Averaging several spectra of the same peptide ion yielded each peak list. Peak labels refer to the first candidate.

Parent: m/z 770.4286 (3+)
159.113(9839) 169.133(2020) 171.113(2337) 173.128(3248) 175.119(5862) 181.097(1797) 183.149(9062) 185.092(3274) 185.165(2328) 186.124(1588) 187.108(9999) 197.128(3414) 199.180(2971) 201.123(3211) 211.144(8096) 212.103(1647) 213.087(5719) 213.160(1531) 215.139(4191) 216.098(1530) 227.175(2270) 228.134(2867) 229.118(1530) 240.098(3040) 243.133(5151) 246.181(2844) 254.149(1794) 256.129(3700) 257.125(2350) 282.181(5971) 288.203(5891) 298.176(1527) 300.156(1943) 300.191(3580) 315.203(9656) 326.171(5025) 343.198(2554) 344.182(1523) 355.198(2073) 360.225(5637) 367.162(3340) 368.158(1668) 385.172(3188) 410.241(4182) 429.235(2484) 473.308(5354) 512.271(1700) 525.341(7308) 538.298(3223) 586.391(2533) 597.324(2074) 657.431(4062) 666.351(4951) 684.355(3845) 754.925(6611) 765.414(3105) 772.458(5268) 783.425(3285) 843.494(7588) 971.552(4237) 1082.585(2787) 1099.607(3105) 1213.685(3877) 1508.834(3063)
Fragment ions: 246.181 is y2 +VK; 360.225 is y3 +N; 473.308 is y4 +L; 586.391 is y5 +L; 657.431 is y6 +A; 772.458 is y7 +D; 843.494 is y8 +A; 971.552 is y9 +Q; 1099.607 is y10 +Q; 1508.834 is y14; 754.925 is y14^2; 187.108 is b2 +SV; 300.191 is b3 +I; 429.235 is b4 +E; 343.198 is y3-NH3; 282.181 is b3-H2O; 512.271 is b5-H2O; 684.355 is b7-H2O; 783.425 is b8-H2O; 159.113 is a2; 298.176 is internal TVP; 300.156 is internal DAL; 326.171 is internal IET-H2O; 344.182 is internal IET; 410.241 is internal PLAQ; 538.298 is internal PLAQQ; 666.351 is internal PLAQQQ
Best candidate: SVIETATVPLAQQQADALLNVK [75%] / SVIETATVPLAQQQAN(deam)ALLNVK [15%]

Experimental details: Species sampled: Escherichia coli. Ion dissociation was performed by HCD.